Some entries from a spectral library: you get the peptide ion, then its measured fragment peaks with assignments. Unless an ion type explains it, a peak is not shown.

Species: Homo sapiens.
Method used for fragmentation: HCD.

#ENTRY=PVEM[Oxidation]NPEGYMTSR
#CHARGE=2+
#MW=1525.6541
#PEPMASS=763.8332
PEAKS
1) 136.076; 23 immonium Y
2) 158.093; 5 y1-NH3
3) 159.077; 7 int(EG-CO)
4) 169.134; 65 a2
5) 175.119; 26 y1
6) 187.071; 4 int(EG)
7) 197.129; 30 b2
8) 199.108; 4 int(PE-CO)
9) 227.103; 5 int(PE)
10) 259.074; 7 int(EM[Oxidation]-H2O)
11) 262.151; 7 y2
12) 277.085; 6 int(EM[Oxidation])
13) 284.126; 5 int(PEG)
14) 326.172; 18 b3
15) 363.198; 8 y3
16) 409.210; 7 b4-CH4SO
17) 473.207; 10 b4
18) 494.242; 16 y4
19) 657.309; 8 y5
20) 714.319; 37 y6
21) 825.345; 6 y7-H2O
22) 843.361; 6 y7
23) 940.420; 100 y8
24) 1054.468; 27 y9
25) 1137.498; 10 y10-CH4SO
26) 1266.548; 21 y11-CH4SO
$$$$
Est. probability: 0.99

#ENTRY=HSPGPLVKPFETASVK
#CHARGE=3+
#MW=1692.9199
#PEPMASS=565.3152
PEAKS
1) 110.072; 27 immonium H
2) 120.081; 5 immonium F
3) 129.102; 100 y1-H2O
4) 130.086; 7 y1-NH3
5) 147.113; 17 y1
6) 183.149; 5 int(PL-CO)
7) 197.103; 4 a2
8) 211.144; 5 int(PL)
9) 225.098; 50 b2
10) 268.164; 5 int(GPL)
11) 365.218; 4 int(PGPL)
12) 374.171; 5 int(PFE)
13) 379.171; 6 b4
14) 439.734; 25 y8 2+
15) 464.286; 15 int(PGPLV)
16) 503.779; 6 y9 2+
17) 559.309; 48 precursor-H2O 3+
18) 571.302; 7 b6-H2O
19) 589.307; 11 b6
20) 634.339; 6 y6
21) 670.363; 21 b7-H2O
22) 672.364; 7 b13-H2O 2+
23) 686.898; 6 y13 2+
24) 688.380; 24 b7
25) 735.422; 63 y14 2+
26) 765.411; 4 b15-H2O 2+
27) 778.937; 14 y15 2+
28) 781.403; 6 y7
29) 816.465; 5 b8
30) 878.462; 74 y8
31) 988.535; 4 y9-H2O
32) 1006.558; 11 y9
33) 1105.612; 5 y10
$$$$
Est. probability: 0.99